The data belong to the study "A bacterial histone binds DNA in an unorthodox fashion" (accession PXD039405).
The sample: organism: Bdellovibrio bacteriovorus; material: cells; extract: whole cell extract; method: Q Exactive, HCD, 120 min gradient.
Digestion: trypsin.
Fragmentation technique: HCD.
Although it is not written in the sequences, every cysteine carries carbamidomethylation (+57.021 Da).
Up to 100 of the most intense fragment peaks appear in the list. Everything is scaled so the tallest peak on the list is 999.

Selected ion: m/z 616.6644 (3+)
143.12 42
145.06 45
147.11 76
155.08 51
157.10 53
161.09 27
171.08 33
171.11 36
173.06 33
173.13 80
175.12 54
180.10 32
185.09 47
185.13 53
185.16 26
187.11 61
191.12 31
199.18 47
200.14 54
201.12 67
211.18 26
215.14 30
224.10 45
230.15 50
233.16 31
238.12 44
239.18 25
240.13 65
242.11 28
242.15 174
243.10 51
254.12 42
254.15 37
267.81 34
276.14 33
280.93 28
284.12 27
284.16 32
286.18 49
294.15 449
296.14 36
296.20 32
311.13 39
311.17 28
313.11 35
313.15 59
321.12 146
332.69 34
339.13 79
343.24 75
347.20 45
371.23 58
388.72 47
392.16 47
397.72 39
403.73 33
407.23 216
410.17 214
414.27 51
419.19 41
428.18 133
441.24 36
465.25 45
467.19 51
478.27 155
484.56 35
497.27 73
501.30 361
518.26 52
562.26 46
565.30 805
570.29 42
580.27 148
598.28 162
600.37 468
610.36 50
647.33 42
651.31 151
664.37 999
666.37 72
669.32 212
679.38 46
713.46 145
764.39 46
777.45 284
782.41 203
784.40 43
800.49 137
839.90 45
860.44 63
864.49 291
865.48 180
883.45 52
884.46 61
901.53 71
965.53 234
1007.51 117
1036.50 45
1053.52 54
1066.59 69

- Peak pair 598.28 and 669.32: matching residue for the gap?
  A gap of 71.04 fits alanine (A), residue mass 71.04.

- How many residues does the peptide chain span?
  A total of 19 residues.

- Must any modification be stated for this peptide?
  Yes. Mods: oxidation on M18.

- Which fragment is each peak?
  internal GI-CO (143.12), a2 (145.06), y1 (147.11), internal GP (155.08), internal PS-CO (157.10), internal GI (171.11), b2 (173.06), internal SI-CO (173.13), internal PS (185.09), internal IA (185.13), internal VS (187.11), internal SI (201.12), internal LT (215.14), y2-CH4SO (230.15), a3 (242.11), internal AGI (242.15), y2-H2O (276.14), internal ALT (286.18), y2 (294.15), internal GPSA (313.15), y6²⁺ (332.69), b4-H2O (339.13), y3-CH4SO (343.24), internal IVSA (371.23), y3 (407.23), b5-H2O (410.17), y4-CH4SO (414.27), internal SAIM(ox) (419.19), b5 (428.18), b6-H2O (467.19), y4 (478.27), internal PSAGIA (497.27), y5-CH4SO (501.30), y5 (565.30), a7 (570.29), b7-H2O (580.27), b7 (598.28), y6-CH4SO (600.37), b8-H2O (651.31), y6 (664.37), b8 (669.32), y7-CH4SO (713.46), b9-H2O (764.39), y7 (777.45), b9 (782.41), y8-CH4SO (800.49), y8 (864.49), b10 (883.45), y9-CH4SO (901.53), y9 (965.53), b12-H2O (1053.52), y10 (1066.59)

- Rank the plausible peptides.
  DGPSAGIALTTSIVSAIM(ox)K (99%)

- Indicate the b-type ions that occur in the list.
  b2, b5, b7, b8, b9 and b10.

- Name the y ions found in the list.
  y1, y2, y3, y4, y5, y6, y7, y8, y9 and y10.

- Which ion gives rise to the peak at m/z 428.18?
  For m/z 428.18, the assignment is b5: the first 5 residues (DGPSA), charge 1+.

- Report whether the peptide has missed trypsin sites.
  None.